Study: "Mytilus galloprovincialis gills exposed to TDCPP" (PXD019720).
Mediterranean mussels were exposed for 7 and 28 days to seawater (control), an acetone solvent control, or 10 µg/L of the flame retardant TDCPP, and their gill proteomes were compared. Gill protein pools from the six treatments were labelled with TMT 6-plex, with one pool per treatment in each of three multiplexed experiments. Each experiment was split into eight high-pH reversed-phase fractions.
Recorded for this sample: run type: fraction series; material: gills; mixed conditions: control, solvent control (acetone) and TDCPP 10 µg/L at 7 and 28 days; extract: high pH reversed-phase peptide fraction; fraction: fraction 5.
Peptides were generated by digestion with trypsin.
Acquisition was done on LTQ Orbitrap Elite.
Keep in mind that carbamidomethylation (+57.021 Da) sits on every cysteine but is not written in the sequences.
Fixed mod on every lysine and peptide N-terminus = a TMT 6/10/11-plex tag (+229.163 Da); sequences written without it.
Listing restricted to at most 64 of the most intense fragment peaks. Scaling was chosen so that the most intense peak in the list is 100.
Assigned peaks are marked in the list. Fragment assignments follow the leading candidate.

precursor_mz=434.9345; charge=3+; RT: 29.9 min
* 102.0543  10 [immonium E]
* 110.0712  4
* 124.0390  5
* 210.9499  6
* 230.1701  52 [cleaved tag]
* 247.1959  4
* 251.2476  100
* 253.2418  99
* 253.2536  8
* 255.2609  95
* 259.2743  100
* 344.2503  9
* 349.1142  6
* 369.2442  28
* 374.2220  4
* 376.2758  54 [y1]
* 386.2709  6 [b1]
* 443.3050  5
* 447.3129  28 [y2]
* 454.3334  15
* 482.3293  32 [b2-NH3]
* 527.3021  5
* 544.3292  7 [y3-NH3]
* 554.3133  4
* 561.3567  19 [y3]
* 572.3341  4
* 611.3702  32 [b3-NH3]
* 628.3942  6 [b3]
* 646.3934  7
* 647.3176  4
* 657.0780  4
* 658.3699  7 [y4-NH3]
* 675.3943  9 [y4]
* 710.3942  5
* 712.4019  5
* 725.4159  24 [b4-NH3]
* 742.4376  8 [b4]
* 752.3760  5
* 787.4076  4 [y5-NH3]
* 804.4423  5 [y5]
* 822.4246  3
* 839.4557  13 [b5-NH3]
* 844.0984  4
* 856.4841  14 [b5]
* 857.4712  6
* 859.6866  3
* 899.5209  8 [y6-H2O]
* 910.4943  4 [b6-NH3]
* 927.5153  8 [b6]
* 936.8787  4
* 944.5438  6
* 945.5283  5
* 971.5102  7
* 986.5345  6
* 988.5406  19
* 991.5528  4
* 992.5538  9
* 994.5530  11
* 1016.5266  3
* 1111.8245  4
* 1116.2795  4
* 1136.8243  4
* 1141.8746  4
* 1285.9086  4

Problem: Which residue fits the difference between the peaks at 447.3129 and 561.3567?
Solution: The distance between the peaks is 114.0438, which fits the residue mass of asparagine (N), 114.0429.

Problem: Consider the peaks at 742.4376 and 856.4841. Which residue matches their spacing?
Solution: The observed gap, 114.0465, agrees with the residue mass of asparagine (N), 114.0429.

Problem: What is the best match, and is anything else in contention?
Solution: RIENNAK - 99%

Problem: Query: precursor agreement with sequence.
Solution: The calculated m/z is 434.9347, so the error is -0.4 ppm.

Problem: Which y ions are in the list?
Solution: y1, y2, y3, y4 and y5.

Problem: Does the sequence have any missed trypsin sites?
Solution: The missed-cleavage count is 1, with no cut after R1.